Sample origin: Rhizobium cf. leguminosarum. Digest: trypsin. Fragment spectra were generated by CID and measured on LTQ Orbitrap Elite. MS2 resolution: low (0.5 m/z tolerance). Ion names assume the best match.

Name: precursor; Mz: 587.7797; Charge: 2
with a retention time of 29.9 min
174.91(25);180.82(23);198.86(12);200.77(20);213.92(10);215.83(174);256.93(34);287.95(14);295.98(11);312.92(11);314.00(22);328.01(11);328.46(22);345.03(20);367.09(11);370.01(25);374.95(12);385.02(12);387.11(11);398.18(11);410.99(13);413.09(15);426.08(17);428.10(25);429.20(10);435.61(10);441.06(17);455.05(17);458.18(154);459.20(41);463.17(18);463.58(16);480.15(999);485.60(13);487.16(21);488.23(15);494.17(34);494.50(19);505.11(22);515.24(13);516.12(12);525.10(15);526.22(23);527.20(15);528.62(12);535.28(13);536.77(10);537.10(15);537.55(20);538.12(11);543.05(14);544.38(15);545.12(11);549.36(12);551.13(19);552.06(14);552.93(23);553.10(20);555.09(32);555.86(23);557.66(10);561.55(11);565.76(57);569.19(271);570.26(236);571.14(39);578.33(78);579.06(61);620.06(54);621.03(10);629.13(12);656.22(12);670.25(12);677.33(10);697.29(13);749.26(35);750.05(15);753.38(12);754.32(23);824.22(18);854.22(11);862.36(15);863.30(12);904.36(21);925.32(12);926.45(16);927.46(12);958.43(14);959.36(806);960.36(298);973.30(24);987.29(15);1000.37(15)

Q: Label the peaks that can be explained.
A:
174.91 y1
215.83 b2
345.03 y3
480.15 y8 2+
487.16 y4-H2O
505.11 y4
555.09 b5
620.06 y5
621.03 y5 iso1
749.26 y6
959.36 y8
960.36 y8 iso1

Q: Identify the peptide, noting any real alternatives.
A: SQPLEDC[Carbamidomethyl]GLR
Confidence: very strong

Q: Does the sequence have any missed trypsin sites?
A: Missed sites: 0.

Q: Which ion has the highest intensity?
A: At m/z 480.15 the ion is y8 2+, which denotes the last 8 residues (PLEDCGLR), charge 2+.

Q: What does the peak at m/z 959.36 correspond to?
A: That's y8 at m/z 959.36, in other words the last 8 residues (PLEDCGLR), charge 1+.

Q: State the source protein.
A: NAD(P)-dependent oxidoreductase (HLI17_12115, A0A7Y2R475, Rhizobium laguerreae), residues 144 to 153.